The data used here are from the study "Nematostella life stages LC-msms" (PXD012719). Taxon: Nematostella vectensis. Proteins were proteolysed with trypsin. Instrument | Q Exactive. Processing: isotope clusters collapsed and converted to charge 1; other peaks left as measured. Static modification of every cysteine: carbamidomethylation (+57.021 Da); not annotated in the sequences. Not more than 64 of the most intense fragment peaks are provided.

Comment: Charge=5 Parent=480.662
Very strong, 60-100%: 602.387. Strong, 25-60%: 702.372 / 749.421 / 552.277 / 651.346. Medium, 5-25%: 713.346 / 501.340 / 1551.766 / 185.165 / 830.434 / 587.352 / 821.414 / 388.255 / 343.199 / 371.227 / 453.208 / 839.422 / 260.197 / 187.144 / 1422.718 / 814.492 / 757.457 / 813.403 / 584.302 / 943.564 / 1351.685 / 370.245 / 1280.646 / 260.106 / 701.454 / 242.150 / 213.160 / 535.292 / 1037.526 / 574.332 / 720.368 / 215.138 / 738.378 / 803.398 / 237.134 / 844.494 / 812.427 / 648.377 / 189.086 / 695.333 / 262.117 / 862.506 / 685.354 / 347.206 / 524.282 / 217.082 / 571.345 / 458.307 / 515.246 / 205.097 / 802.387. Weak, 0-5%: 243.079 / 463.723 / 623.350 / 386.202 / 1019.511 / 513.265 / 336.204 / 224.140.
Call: SEVHVVSTPTKDAAEFVTIQLK
Probability correct: 99%
Formula: C107H175N27O35 | Theoretical neutral mass: 2398.2744 Da | Matched intensity: 56% | Bonds covered: 16 of 21 | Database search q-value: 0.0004 | Protein match: Vitellogenin (NEMVEDRAFT_v1g205229, A7S177) | Position in protein: 1104-1125 | Precursor neutral mass: 2398.274 Da | Residues the ladder does not order: S1-E2, V3-H4, P9-T10, K11-D12, L21-K22
Fragment annotation:
187.144 → int. TI-28
189.086 → a2
215.138 → int. TI
217.082 → b2
237.134 → int. VH
242.150 → int. IQ
260.197 → y2
336.204 → int. VHV
343.199 → int. TIQ
370.245 → y3-18
371.227 → y3-17
386.202 → int. KDAA
388.255 → y3
453.208 → b4
501.340 → y4
513.265 → int. PTKDA
524.282 → a5
552.277 → b5
584.302 → int. PTKDAA
602.387 → y5
623.350 → a6
651.346 → b6
701.454 → y6
720.368 → b7-18
738.378 → b7
821.414 → b8-18
839.422 → b8
1019.511 → b10-18
1037.526 → b10
1280.646 → b12
1351.685 → b13
1422.718 → b14
1551.766 → b15